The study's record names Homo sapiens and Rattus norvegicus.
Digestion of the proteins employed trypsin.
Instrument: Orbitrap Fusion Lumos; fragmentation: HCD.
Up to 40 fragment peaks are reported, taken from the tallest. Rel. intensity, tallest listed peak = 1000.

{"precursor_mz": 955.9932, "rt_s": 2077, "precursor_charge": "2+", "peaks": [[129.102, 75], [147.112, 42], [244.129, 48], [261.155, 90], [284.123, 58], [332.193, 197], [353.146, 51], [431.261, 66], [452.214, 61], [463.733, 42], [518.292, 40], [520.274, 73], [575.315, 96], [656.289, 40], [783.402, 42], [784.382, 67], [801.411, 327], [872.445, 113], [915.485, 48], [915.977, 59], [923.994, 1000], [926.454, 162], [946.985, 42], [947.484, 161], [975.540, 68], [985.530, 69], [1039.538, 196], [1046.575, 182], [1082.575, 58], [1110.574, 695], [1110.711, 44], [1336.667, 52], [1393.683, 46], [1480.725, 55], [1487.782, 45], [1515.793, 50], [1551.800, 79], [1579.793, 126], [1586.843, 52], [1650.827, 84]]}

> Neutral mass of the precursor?
Evaluating 2 × (m/z − 1.00728) gives 1909.972 Da.

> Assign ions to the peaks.
147.112 -> y1; 261.155 -> y2; 332.193 -> y3; 431.261 -> y4; 518.292 -> y5; 575.315 -> y6; 801.411 -> y8; 872.445 -> y9; 985.530 -> y10; 926.454 -> b7; 1039.538 -> b8; 520.274 -> b8^2+; 1110.574 -> b9; 1336.667 -> b11; 1393.683 -> b12; 1480.725 -> b13; 1579.793 -> b14; 1650.827 -> b15; 129.102 -> y1-18; 244.129 -> y2-17; 783.402 -> y8-18; 784.382 -> y8-17; 975.540 -> b8-64; 1046.575 -> b9-64; 1515.793 -> b14-64; 1082.575 -> a9; 1551.800 -> a14; 923.994 -> precursor-64^2+; 946.985 -> precursor-18^2+; 947.484 -> precursor-17^2+; 284.123 -> internal PEG

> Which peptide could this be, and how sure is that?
{"RFM[+15.9949]QTFVLAPEGSVANK": 0.99}

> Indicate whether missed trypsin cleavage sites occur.
1 altogether: after R1.

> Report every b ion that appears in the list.
b7, b8, b9, b11, b12, b13, b14 and b15.

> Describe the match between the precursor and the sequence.
The computed m/z is 955.9933; the error is therefore -0.1 ppm.